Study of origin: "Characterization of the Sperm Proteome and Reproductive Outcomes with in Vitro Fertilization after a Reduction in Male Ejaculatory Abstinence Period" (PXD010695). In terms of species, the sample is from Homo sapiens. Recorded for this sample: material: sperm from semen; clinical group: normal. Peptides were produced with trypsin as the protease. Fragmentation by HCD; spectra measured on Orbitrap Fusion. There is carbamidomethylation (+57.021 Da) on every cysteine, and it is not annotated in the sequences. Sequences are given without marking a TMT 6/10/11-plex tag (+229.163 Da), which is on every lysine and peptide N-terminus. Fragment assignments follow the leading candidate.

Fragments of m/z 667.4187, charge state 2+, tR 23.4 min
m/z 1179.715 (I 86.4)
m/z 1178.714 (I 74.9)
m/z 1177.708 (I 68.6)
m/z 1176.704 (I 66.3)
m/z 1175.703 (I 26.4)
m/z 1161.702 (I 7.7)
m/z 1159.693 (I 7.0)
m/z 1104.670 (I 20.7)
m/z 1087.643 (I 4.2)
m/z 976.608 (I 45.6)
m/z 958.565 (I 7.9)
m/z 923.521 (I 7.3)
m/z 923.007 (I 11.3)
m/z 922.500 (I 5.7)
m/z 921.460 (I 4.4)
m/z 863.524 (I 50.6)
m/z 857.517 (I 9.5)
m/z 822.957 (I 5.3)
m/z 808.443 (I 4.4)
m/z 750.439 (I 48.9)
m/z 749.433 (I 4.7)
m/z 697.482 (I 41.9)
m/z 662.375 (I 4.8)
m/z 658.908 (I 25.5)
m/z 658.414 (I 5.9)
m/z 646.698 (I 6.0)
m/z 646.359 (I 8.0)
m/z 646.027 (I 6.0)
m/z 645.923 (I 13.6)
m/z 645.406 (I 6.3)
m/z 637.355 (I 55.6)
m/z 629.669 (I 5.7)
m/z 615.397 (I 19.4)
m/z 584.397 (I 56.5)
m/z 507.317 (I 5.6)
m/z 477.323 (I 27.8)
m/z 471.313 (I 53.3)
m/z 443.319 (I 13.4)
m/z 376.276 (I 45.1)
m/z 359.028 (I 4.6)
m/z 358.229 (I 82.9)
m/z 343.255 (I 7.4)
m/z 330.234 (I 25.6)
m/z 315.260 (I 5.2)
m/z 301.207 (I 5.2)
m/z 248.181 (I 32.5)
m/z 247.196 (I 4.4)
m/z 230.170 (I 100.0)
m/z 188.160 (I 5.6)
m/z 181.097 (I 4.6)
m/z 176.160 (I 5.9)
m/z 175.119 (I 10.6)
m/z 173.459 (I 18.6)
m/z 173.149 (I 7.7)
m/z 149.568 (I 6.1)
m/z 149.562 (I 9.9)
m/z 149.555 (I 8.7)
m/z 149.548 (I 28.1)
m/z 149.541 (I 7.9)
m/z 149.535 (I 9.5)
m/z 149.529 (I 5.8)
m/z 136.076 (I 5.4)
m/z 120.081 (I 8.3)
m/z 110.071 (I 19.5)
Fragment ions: 230.170: tag ion, 330.234: a1, 358.229: b1, 376.276: y1, 443.319: a2, 471.313: b2, 477.323: y2, 584.397: b3, 637.355: y3, 658.414: parent-H2O 2+, 658.908: parent-NH3 2+, 697.482: b4, 750.439: y4, 857.517: b5, 863.524: y5, 958.565: b6, 976.608: y6
Candidate: QILLCTK
Confidence in the match: 0.99
Could also be: n/a
Formula: C54[13C]8H110N12[15N]2O15S | Mass error: +1.8 ppm | Explained intensity: 50% | Backbone bonds with an ion: 6 of 6 | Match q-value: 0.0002 | Organism: Homo sapiens | Order not shown by the fragments: none